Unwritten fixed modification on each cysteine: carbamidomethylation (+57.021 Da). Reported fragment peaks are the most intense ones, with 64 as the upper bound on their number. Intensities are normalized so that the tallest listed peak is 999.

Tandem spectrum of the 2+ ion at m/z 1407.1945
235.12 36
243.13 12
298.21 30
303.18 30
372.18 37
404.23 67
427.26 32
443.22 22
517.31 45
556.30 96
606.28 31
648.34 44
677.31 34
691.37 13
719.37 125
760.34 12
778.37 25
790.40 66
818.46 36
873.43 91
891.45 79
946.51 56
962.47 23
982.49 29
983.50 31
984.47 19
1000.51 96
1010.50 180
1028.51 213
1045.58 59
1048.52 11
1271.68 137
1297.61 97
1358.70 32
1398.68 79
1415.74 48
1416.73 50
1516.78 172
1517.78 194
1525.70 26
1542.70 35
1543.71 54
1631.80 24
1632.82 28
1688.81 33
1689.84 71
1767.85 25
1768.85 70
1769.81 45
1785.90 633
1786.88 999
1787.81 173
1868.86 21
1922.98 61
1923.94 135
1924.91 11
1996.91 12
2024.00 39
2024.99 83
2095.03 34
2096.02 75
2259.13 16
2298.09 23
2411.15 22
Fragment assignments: 303.18: y2, 404.23: y3, 517.31: y4, 648.34: y5, 818.46: y7, 946.51: y8, 1045.58: y9, 1271.68: y11, 1358.70: y12, 1415.74: y13, 1516.78: y14, 1631.80: y15, 1688.81: y16, 1785.90: y17, 2024.00: y19, 298.21: b3, 427.26: b4, 556.30: b5, 790.40: b7, 891.45: b8, 1028.51: b9, 1297.61: b12, 1542.70: b15, 1767.85: y17-18, 1768.85: y17-17, 873.43: b8-18, 1010.50: b9-18, 1000.51: a9, 235.12: internal HP, 243.13: internal IE, 372.18: internal IEE, 1416.73: y13 isotope, 1517.78: y14 isotope, 1543.71: b15 isotope, 2024.99: y19 isotope
Interpretation: AIIEEYATHPGDTGSPEVQVAMLTQR
Assignment confidence: 99%
Alternative assignments: -
Formula: C121H193N33O42S | Precursor mass error: +1.5 ppm | Share of listed intensity explained: 58% | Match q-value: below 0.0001 | Residues whose order the peaks leave open: A1-I3, Y6-A7, P16-E17, V20-A21, Q25-R26

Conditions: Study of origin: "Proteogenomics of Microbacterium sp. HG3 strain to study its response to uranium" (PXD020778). Sampled organism(s): Microbacterium sp. Recorded for this sample: strain: HG3. Proteolytic enzyme: trypsin. For these measurements the instrument was Q Exactive HF.